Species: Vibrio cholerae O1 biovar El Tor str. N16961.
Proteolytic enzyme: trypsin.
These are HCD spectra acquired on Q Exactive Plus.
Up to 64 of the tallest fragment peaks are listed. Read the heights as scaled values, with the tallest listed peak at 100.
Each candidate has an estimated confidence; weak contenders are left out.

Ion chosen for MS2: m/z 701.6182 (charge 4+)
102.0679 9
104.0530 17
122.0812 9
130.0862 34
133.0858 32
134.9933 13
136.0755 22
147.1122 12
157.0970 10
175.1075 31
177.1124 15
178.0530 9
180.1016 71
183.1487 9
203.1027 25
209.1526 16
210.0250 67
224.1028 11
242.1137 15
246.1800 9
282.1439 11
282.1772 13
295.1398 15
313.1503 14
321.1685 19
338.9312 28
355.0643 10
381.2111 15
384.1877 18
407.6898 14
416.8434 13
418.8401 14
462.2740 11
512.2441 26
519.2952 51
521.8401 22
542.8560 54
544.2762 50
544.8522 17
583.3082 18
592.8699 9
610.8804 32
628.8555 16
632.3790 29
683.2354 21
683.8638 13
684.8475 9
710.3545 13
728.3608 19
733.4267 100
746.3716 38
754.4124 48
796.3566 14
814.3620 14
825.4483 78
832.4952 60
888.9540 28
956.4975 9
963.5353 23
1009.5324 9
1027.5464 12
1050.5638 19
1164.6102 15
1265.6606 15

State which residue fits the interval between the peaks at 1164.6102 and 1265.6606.
They sit 101.0504 apart, and that matches threonine (T) (residue mass 101.0477).

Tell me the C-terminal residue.
Lysine (K)

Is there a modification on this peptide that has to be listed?
No, nothing to report.

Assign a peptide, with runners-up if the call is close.
#1 TTPPSVYPLAPGSAAQTNSMVTLGCLVK (0.99)

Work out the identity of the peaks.
147.11,y1
246.18,y2
462.27,y4
519.30,y5
632.38,y6
733.43,y7
832.50,y8
963.54,y9
1050.56,y10
1164.61,y11
1265.66,y12
888.95,y18++
203.10,b2
583.31,b6
746.37,b7
1027.55,b10
130.09,y1-NH3
282.14,b3-H2O
728.36,b7-H2O
1009.53,b10-H2O
175.11,a2
224.10,int(PGS-H2O)
242.11,int(PGS)
313.15,int(APGS)
381.21,int(PPSV)
384.19,int(PGSAA)
512.24,int(PGSAAQ)
544.28,int(PPSVY)
104.05,imm M
136.08,imm Y

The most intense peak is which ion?
m/z 733.4267 represents y7, namely the last 7 residues (TLGCLVK), charge 1+.

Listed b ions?
b2, b6, b7 and b10.